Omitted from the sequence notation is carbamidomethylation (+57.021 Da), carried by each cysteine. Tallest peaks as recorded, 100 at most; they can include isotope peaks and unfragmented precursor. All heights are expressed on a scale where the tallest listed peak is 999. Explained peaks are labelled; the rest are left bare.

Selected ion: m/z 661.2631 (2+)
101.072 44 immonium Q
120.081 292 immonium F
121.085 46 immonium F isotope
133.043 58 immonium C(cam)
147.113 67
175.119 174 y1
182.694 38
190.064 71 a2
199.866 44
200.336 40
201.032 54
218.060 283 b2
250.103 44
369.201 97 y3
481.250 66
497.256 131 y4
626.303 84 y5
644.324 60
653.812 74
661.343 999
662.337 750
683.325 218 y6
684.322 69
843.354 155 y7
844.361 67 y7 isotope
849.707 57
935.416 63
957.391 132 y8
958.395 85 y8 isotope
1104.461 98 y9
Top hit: GCFNCGEQGHR (very strong, 99%)
Modified residues: only the fixed ones | Precursor mass error: +2.2 ppm | Explained intensity: 46% | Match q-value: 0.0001 | Residues whose order the peaks leave open: G1-C2, G9-H10

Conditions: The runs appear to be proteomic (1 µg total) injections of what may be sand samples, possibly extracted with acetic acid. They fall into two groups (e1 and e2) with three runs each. Digestion protease: trypsin. The peptide ions were fragmented by HCD.